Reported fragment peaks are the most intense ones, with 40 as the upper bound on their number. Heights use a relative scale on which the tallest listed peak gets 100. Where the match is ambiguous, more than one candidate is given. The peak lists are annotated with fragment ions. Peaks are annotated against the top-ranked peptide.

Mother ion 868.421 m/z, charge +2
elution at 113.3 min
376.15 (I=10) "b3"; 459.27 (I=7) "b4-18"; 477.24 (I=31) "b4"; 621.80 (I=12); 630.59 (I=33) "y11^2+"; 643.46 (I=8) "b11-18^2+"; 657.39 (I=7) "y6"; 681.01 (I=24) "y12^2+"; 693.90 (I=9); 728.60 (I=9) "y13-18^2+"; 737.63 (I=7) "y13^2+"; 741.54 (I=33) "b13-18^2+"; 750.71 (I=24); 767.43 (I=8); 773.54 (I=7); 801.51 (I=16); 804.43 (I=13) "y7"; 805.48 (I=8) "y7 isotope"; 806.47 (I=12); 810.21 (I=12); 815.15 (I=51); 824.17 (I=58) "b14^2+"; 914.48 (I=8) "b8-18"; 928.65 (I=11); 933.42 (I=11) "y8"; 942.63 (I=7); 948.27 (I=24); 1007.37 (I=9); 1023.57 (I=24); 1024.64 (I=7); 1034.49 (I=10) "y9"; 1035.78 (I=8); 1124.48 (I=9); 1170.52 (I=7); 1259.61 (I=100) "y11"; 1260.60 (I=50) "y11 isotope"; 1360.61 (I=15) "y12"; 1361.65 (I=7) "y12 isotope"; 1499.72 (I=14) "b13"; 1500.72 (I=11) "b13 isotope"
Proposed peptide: DFLTPQTEFHSPVFA
Certainty: firm, 99%
Alternative assignments: n/a
Intensity explained: 65% | From protein: Probable glutamate--tRNA ligase, cytoplasmic (gus1, O13775) | Protein positions: 652-666 | Taxon: Schizosaccharomyces pombe | Precursor neutral mass: 1734.827 Da

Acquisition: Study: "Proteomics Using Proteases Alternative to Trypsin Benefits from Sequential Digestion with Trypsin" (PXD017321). The sample originates from Schizosaccharomyces pombe OY26. The sample: strain: oy26; material: whole cell lysate; extract: in-gel digest with AspN. Protease: Asp-N. MS/MS on LTQ Orbitrap Elite, fragmentation by CID. MS2 resolution: low (0.5 m/z tolerance).